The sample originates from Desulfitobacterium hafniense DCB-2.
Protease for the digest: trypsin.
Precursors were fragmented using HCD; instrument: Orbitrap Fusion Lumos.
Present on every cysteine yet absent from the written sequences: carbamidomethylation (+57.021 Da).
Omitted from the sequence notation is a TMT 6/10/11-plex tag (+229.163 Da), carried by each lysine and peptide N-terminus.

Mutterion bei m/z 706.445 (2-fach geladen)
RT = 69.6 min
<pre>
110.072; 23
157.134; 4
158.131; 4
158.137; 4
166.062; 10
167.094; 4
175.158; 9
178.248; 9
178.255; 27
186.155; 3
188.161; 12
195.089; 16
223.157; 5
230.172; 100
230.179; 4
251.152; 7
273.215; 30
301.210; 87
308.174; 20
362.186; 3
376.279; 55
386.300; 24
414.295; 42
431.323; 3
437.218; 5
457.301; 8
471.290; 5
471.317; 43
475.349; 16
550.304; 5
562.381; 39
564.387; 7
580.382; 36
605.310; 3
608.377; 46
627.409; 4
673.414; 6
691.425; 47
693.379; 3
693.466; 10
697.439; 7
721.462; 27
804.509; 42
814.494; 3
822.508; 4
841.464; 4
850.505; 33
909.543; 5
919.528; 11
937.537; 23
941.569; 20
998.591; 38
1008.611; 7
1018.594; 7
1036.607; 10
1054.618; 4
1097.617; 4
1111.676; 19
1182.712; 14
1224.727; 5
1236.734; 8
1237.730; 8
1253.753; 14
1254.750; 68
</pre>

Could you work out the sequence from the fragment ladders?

The precursor m/z of 706.445 at charge 2+ translates to a neutral mass of 1410.875 Da.

y series, C-terminal end first, starting from the mass of water plus a proton (19.018):
y1 376.279: +357.261 = K(+229.16)
y2 475.349: +99.070 = V
y3 562.381: +87.032 = S
y4 691.425: +129.044 = E
y5 804.509: +113.084 = L/I
y6 941.569: +137.060 = H
y7 998.591: +57.022 = G
y8 1111.676: +113.085 = L/I
MH+ minus the last y ion: 300.21 = A with the terminal +229.16

The b series goes from the N-terminus, and its starting value is a proton (1.007):
b1 301.210: +300.203 = A with the terminal +229.16
b2 414.295: +113.085 = L/I
b3 471.317: +57.022 = G
b4 608.377: +137.060 = H
b5 721.462: +113.085 = L/I
b6 850.505: +129.043 = E
b7 937.537: +87.032 = S
b8 1036.607: +99.070 = V
From: last b ion; to: whole peptide (MH+ - H2O); difference: 357.27 = K(+229.16)

Matched to AIGHLESVK, 1410.860 Da calc. Caveat: nothing in these steps tells L from I.

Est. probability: 99%
Peak identities: imm. H = 110.072 | internal-GH-CO = 167.094 | internal-GH = 195.089 | internal-HL-CO = 223.157 | cleaved tag = 230.172 | internal-HL = 251.152 | a1 = 273.215 | b1 = 301.210 | internal-IGH = 308.174 | y1 = 376.279 | a2 = 386.300 | b2 = 414.295 | internal-GHLE = 437.218 | y6^2 = 471.290 | b3 = 471.317 | y2 = 475.349 | y3 = 562.381 | a4 = 580.382 | b4 = 608.377 | y4-H2O = 673.414 | y4 = 691.425 | a5 = 693.466 | prec-H2O^2 = 697.439 | b5 = 721.462 | y5 = 804.509 | a6 = 822.508 | b6 = 850.505 | a7 = 909.543 | b7-H2O = 919.528 | b7 = 937.537 | y6 = 941.569 | y7 = 998.591 | a8 = 1008.611 | b8-H2O = 1018.594 | b8 = 1036.607 | y8 = 1111.676